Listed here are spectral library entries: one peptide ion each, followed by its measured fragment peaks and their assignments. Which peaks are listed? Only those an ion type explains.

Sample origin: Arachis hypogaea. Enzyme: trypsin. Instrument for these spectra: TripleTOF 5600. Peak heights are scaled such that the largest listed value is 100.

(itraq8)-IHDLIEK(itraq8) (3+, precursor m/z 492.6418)
110.07 → 75 immonium H
253.09 → 28 internal-HD
366.17 → 8 internal-HDL
390.30 → 15 a(1)
418.30 → 100 b(1)
451.32 → 25 y(1)
555.35 → 19 b(2)
562.34 → 6 y(2)-H2O
580.36 → 30 y(2)
670.38 → 78 b(3)
693.45 → 8 y(3)
783.47 → 4 b(4)
Chance of being right: 0.99

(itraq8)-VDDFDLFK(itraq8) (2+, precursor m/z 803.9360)
404.28 → 91 b(1)
451.31 → 100 y(1)
519.30 → 46 b(2)
634.33 → 57 b(3)
896.43 → 47 b(5)
973.58 → 42 y(5)
1009.52 → 32 b(6)
1088.60 → 35 y(6)
Chance of being right: 0.99

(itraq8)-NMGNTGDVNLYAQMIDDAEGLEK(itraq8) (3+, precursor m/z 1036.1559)
200.10 → 11 internal-AQ
419.25 → 25 b(1)
451.32 → 44 y(1)
550.30 → 18 b(2)
580.36 → 22 y(2)
607.32 → 13 b(3)
721.36 → 18 b(4)
750.46 → 35 y(4)
822.41 → 16 b(5)
879.52 → 14 y(5)
976.45 → 10 b(7)-H2O
994.46 → 100 b(7)
1093.53 → 13 b(8)
1180.62 → 15 y(8)
1190.56 → 8 b(9)-NH3
1207.59 → 45 b(9)
1293.70 → 10 y(9)
1303.63 → 8 b(10)-NH3
1320.65 → 63 b(10)
1483.70 → 9 b(11)
Chance of being right: 0.99